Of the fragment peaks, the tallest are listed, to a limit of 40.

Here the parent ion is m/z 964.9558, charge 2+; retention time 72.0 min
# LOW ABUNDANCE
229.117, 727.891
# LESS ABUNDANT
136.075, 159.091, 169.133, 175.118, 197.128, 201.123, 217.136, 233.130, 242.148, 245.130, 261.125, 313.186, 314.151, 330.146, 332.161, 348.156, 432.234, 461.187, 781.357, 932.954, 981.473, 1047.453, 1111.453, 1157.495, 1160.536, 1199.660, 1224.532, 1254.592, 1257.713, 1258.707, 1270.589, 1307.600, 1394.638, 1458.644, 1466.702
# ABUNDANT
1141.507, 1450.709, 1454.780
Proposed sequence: M(ox)LSMPVIC(cam)TVGYEAWR
Reliability: 55%
Not ruled out: MLSM(ox)PVIC(cam)TVGYEAWR [45%]
The site of the modification is ambiguous.
Source protein: Corrinoid/iron-sulfur protein small subunit (acsD, Q07341)
Protein positions: 244-259
Species: Moorella thermoacetica
Measured neutral mass: 1927.897 Da
Marked peaks (top candidate): Imm-Y at 136.075 | Imm-W at 159.091 | y1 at 175.118 | b2-CH4SO at 197.128 | internal LS at 201.123 | a2 at 233.130 | b2 at 261.125 | internal LSM-H2O at 314.151 | b3-H2O at 330.146 | internal LSM at 332.161 | b3 at 348.156 | y3 at 432.234 | b4-H2O at 461.187 | y6 at 781.357 | precursor-CH4SO^2 at 932.954 | y8 at 981.473 | y9 at 1141.507 | y10 at 1254.592 | y12 at 1450.709
Another precursor seems to contribute: VAAAYPGTPSTEIIEALAR (2+, m/z 965.52): b3 at 242.148 | b4 at 313.186 | y11 at 1199.660 | y14 at 1454.780

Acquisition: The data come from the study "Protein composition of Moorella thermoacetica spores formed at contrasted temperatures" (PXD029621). The biological material was derived from Moorella thermoacetica ATCC 39073. Sample details: strain: ATCC 39073; material: spores; treatment: sporulation at 55 °C; medium: meat liver agar; extract: total spore protein extract. Proteins were proteolysed with trypsin. Recorded with HCD fragmentation (instrument: Exactive Plus).